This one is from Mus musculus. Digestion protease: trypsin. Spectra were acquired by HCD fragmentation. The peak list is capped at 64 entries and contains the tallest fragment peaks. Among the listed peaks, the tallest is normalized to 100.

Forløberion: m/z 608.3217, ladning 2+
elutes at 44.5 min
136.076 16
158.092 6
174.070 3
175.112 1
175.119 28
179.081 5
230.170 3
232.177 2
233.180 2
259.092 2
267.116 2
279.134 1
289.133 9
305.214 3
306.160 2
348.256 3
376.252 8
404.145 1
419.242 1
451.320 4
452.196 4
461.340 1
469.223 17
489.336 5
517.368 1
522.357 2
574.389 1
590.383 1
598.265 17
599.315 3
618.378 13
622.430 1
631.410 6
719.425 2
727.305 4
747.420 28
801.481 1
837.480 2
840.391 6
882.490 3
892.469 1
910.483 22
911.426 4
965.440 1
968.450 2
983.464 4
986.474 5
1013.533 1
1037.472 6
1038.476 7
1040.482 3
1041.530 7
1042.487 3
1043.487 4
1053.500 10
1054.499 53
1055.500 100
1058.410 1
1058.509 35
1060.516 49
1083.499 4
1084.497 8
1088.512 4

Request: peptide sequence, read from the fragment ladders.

The precursor appears at m/z 608.3217 with charge 2+; its neutral mass is 1214.629 Da.

y series from the C-terminal end, starting value H2O + H+ (19.018):
y1 175.119: +156.101 = R
y2 306.160: +131.041 = M
y3 469.223: +163.063 = Y
y4 598.265: +129.042 = E
y5 727.305: +129.040 = E
y6 840.391: +113.086 = L/I
From the last y ion up to MH+: 375.25 = A with the terminal +304.21

b series, N-terminal end first, starting from the mass of a proton (1.007):
b1 376.252: +375.245 = A with the terminal +304.21
b2 489.336: +113.084 = L/I
b3 618.378: +129.042 = E
b4 747.420: +129.042 = E
b5 910.483: +163.063 = Y
b6 1041.530: +131.047 = M
(MH+ - H2O) less the final b ion: 156.10 = R

The match is the peptide (tmtpro)-AIEEYMR. Its calculated mass is 1214.629 Da. The ladders do not distinguish L from I.

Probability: 99%
Fragment ions:
* 175.12 = y1+
* 306.16 = y2+
* 469.22 = y3+
* 598.27 = y4+
* 727.31 = y5+
* 840.39 = y6+
* 376.25 = b1+
* 489.34 = b2+
* 618.38 = b3+
* 747.42 = b4+
* 910.48 = b5+
* 1041.53 = b6+
* 158.09 = y1-NH3+
* 289.13 = y2-NH3+
* 452.20 = y3-NH3+
* 892.47 = b5-H2O+
* 348.26 = a1+
* 461.34 = a2+
* 590.38 = a3+
* 719.43 = a4+
* 882.49 = a5+
* 1013.53 = a6+
* 599.32 = prec-H2O++
* 136.08 = immonium Y
* 305.21 = intact tag